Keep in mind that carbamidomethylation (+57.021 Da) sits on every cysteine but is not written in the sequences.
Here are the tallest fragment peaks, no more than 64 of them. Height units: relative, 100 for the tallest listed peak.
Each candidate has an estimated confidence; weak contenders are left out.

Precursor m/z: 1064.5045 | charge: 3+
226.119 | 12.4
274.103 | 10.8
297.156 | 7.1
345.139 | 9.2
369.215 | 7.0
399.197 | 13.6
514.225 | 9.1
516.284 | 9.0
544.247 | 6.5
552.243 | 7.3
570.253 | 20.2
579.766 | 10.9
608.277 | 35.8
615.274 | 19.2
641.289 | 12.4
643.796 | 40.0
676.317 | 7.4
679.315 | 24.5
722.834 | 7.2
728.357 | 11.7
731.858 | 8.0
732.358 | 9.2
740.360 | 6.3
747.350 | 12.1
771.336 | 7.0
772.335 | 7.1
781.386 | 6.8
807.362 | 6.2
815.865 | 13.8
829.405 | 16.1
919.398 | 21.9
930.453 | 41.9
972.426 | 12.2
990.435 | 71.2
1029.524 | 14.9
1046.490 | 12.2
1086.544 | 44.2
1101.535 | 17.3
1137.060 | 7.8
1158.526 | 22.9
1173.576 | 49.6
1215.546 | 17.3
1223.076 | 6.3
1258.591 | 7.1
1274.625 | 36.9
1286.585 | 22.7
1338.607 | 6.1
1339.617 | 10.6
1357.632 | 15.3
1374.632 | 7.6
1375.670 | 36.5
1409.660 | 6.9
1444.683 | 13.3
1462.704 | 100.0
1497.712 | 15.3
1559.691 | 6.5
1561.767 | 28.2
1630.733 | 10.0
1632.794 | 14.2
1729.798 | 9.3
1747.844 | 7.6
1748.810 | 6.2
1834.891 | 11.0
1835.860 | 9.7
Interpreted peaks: 399.197 = y3, 514.225 = y4, 615.274 = y5, 728.357 = y6, 829.405 = y7, 930.453 = y8, 1029.524 = y9, 1086.544 = y10, 1173.576 = y11, 1274.625 = y12, 1375.670 = y13, 1462.704 = y14, 731.858 = y14(2+), 1561.767 = y15, 781.386 = y15(2+), 1632.794 = y16, 1747.844 = y17, 1101.535 = y23(2+), 1137.060 = y24(2+), 1223.076 = y26(2+), 1258.591 = y27(2+), 1338.607 = y28(2+), 516.284 = b5, 676.317 = b6, 747.350 = b7, 919.398 = b9, 990.435 = b10, 1158.526 = b12, 1215.546 = b13, 1286.585 = b14, 1357.632 = b15, 1559.691 = b17, 1630.733 = b18, 1729.798 = b19, 1444.683 = y14-H2O, 972.426 = b10-H2O, 1339.617 = b15-H2O, 226.119 = internal-PAG, 274.103 = internal-ASD, 297.156 = internal-APAG, 345.139 = internal-AASD, 732.358 = y14(2+) 13C
Best match: PFSLACAGDAPAGAASDAVSTTSGVTTLTDHDK
ID confidence: 55%
Other candidates: FPSLACAGDAPAGAASDAVSTTSGVTTLTDHDK (confidence 20%)
These differ by one swap of neighbours.

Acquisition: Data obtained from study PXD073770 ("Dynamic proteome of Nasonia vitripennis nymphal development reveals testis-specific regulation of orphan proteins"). Sample origin: Nasonia vitripennis. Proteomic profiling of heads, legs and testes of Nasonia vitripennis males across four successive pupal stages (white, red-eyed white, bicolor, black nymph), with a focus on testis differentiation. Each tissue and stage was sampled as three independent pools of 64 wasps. The enzyme used for digestion was trypsin. The instrument was Q Exactive HF.